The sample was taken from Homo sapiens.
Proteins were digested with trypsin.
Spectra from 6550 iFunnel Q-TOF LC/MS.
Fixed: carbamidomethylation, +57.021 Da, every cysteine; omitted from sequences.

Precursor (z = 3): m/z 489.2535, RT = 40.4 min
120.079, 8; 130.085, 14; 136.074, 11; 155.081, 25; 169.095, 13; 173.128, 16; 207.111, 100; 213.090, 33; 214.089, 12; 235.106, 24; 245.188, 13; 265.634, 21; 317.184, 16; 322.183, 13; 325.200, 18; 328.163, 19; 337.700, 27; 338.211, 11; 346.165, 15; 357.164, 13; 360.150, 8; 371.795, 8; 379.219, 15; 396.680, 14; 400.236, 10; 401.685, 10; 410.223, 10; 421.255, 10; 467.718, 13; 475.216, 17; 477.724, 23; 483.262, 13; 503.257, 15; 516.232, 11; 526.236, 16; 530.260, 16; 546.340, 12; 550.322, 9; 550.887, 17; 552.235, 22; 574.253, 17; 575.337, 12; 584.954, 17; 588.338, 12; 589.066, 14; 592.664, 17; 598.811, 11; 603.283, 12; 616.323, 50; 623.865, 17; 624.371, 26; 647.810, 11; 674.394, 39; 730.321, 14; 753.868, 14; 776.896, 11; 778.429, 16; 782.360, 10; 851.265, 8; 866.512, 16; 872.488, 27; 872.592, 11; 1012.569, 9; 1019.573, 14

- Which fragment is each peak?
  y(2) 322.183; y(3) 421.255; y(6) 674.394; y(6) 2+ 337.700; y(8) 872.488; y(9) 1019.573; y(11) 2+ 616.323; b(2) 235.106; y(7)-H2O 2+ 379.219; a(2) 207.111; int(FPD) 360.150; Imm-F 120.079

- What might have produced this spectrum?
    SFPDFPTPGVVFR (99%)